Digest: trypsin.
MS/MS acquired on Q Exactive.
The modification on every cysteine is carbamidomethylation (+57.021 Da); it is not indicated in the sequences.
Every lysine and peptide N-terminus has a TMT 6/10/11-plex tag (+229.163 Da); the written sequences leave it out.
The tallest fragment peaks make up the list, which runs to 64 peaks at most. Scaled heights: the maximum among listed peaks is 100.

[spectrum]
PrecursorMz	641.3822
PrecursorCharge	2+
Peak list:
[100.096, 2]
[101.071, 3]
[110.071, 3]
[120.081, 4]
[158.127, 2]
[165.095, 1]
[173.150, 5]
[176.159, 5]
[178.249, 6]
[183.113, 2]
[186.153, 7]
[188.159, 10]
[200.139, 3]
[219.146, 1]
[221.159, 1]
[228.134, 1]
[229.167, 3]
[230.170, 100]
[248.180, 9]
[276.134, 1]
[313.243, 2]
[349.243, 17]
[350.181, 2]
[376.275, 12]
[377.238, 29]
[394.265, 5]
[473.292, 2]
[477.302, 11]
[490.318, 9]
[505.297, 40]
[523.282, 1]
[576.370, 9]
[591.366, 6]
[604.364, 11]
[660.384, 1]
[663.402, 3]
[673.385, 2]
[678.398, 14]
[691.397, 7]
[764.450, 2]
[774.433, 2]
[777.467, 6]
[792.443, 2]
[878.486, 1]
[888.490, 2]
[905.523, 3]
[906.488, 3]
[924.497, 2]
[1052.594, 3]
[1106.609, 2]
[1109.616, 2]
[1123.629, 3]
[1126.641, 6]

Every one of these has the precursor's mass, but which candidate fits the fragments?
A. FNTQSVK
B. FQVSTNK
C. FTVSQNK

The peptide is FQVSTNK (B).

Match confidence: 99%
Fragment assignments:
376.275: y1+
490.318: y2+
591.366: y3+
678.398: y4+
777.467: y5+
905.523: y6+
377.238: b1+
505.297: b2+
604.364: b3+
691.397: b4+
792.443: b5+
906.488: b6+
473.292: y2-NH3+
660.384: y4-H2O+
673.385: b4-H2O+
774.433: b5-H2O+
349.243: a1+
477.302: a2+
576.370: a3+
663.402: a4+
764.450: a5+
878.486: a6+
200.139: int QV-CO
228.134: int QV
101.071: Imm-Q
120.081: Imm-F
230.170: whole tag